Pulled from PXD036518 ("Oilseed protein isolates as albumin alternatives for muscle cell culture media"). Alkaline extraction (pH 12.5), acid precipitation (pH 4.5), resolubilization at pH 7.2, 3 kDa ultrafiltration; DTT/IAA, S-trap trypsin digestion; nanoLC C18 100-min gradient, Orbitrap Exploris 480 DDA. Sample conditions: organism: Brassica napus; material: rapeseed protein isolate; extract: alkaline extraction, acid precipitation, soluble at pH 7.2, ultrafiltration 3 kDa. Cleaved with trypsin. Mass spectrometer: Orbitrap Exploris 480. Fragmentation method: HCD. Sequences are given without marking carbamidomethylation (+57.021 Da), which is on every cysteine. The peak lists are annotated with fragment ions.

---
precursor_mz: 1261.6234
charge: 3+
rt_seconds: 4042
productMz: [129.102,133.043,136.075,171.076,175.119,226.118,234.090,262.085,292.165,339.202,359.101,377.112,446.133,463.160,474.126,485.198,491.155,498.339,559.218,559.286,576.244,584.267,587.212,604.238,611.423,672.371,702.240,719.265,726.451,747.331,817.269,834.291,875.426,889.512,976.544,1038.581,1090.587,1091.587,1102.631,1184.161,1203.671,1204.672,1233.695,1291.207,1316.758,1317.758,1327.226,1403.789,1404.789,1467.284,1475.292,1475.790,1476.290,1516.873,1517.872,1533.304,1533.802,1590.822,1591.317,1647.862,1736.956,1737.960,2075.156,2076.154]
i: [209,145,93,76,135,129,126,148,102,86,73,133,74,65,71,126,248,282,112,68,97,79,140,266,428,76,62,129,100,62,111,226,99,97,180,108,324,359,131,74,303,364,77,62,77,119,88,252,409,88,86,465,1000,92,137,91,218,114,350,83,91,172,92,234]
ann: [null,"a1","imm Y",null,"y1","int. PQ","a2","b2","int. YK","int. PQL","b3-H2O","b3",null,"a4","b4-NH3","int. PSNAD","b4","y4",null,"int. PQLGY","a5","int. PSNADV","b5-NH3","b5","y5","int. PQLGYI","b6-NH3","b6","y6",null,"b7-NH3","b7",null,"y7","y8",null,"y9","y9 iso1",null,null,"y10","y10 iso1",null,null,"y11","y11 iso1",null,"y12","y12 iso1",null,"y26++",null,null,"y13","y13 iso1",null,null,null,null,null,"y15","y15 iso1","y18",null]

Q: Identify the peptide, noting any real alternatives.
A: CTDNLDDPSNADVYKPQLGYISILNSYDLPILR, 0.99

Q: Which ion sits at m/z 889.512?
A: You are looking at y7 at m/z 889.512, which corresponds to the last 7 residues (YDLPILR), charge 1+.

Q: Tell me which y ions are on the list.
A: y1, y4, y5, y6, y7, y8, y9, y10, y11, y12, y13, y15, y18 and y26.